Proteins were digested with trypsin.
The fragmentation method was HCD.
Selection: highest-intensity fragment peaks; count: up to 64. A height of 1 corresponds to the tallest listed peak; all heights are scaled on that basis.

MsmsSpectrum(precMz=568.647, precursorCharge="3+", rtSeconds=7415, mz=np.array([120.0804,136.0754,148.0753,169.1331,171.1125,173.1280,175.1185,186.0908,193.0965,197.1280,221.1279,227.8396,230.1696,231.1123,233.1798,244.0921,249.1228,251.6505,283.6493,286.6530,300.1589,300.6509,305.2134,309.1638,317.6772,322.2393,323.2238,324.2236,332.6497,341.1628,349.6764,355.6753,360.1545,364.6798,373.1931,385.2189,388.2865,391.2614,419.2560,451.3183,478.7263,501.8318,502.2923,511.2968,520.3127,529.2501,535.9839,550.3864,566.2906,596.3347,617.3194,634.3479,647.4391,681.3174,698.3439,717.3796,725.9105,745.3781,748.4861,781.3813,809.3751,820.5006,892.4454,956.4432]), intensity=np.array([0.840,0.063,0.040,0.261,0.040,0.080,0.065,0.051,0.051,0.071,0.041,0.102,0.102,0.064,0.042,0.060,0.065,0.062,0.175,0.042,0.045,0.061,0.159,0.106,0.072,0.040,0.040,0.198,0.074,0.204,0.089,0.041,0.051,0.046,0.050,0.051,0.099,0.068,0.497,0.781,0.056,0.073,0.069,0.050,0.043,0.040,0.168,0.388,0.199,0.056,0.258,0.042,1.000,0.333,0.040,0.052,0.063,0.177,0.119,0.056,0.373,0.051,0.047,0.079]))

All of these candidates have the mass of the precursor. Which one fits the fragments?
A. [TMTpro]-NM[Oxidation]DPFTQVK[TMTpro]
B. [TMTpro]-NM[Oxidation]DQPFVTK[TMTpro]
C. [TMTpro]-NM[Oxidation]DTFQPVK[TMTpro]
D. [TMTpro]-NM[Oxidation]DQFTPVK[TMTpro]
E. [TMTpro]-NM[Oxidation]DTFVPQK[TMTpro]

The peptide is [TMTpro]-NM[Oxidation]DQFTPVK[TMTpro] (D). Tally of matched b and y ions: 5 for A, 5 for B, 7 for C, 10 for D and 4 for E.

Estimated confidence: 99%
Ions assigned: 451.32 [y(1)+] | 550.39 [y(2)+] | 647.44 [y(3)+] | 324.22 [y(3)++] | 748.49 [y(4)+] | 419.26 [b(1)+] | 566.29 [b(2)+] | 681.32 [b(3)+] | 809.38 [b(4)+] | 956.44 [b(5)+] | 502.29 [b(2)-CH4SO+] | 617.32 [b(3)-CH4SO+] | 745.38 [b(4)-CH4SO+] | 892.45 [b(5)-CH4SO+] | 391.26 [a(1)+] | 781.38 [a(4)+] | 169.13 [internal PV-CO] | 197.13 [internal PV] | 221.13 [internal FT-CO] | 231.11 [internal FT-H2O] | 244.09 [internal DQ] | 249.12 [internal FT] | 120.08 [F immonium] | 305.21 [cleaved tag]